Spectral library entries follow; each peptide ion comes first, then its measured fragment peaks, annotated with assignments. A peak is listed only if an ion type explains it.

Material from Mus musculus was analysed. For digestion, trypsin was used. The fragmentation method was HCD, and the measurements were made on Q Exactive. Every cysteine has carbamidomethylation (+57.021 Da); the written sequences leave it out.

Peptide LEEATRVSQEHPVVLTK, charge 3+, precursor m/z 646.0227
147.11	39	y1
169.13	9	int. PV-CO
197.13	13	int. PV
215.14	76	a2
230.15	9	y2-H2O
243.13	49	b2
248.16	32	y2
296.20	19	int. PVV
328.72	12	y6++
361.24	15	y3
397.25	15	y7++
409.28	8	int. PVVL
460.31	14	y4
565.31	15	y15+++
608.33	13	y16+++
618.85	10	y11++
640.02	25	parent-H2O+++
640.82	42	b11++
656.44	87	y6
689.34	7	b12++
738.88	33	b13++
747.43	9	y13++
747.93	10	y13++ isotope
782.95	27	y14++
788.41	62	b14++
793.50	12	y7
838.46	13	y15-H2O++
838.96	19	y15-NH3++
844.95	31	b15++
847.47	100	y15++
886.47	35	b8
895.48	8	b16++
902.98	8	y16-H2O++
903.47	11	y16-NH3++
911.99	48	y16++
1014.52	11	b9
1143.57	52	b10
1280.63	25	b11
P(correct): 99%